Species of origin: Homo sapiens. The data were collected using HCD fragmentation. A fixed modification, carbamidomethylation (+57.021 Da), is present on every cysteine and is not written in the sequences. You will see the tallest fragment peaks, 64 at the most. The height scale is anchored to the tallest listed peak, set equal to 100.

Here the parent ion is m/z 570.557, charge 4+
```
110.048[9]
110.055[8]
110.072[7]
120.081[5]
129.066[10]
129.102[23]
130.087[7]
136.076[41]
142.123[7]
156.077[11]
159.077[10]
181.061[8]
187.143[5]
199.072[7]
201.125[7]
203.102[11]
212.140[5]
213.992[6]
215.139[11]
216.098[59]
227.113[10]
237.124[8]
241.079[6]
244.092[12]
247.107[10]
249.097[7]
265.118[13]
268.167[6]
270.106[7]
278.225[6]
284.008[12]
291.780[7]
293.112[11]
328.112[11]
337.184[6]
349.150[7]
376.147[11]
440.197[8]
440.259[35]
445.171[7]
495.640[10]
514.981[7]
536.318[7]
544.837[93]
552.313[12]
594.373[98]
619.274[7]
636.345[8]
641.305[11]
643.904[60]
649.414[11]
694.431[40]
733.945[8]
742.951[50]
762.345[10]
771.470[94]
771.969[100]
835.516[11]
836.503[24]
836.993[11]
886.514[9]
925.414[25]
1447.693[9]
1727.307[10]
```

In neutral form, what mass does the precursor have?
Taking the proton mass 1.00728 off the m/z and then multiplying by 4 gives 2278.199 Da.

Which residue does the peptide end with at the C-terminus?
R = arginine.

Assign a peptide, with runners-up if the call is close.
TNEYTEGPTVVPRPGLKPAPR
Est. probability: 0.99

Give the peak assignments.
{"440.259": "y4", "835.516": "y8", "544.837": "y10++", "594.373": "y11++", "643.904": "y12++", "694.431": "y13++", "742.951": "y14++", "495.640": "y14+++", "771.470": "y15++", "886.514": "y17++", "216.098": "b2", "536.318": "y10-NH3++", "733.945": "y14-H2O++", "199.072": "b2-NH3", "328.112": "b3-NH3", "201.125": "int TV", "237.124": "int YT-CO", "244.092": "int NE", "247.107": "int YT-H2O", "265.118": "int YT", "268.167": "int PGL", "293.112": "int EY", "649.414": "int PRPGLK", "136.076": "immonium Y", "771.969": "y15++ isotope"}

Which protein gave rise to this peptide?
Protein sprouty homolog 2 (SPRY2, O43597), residues 52 to 72.

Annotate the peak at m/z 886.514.
m/z: 886.514 | Ion: y17++ | Description: the last 17 residues (TEGPTVVPRPGLKPAPR), charge 2+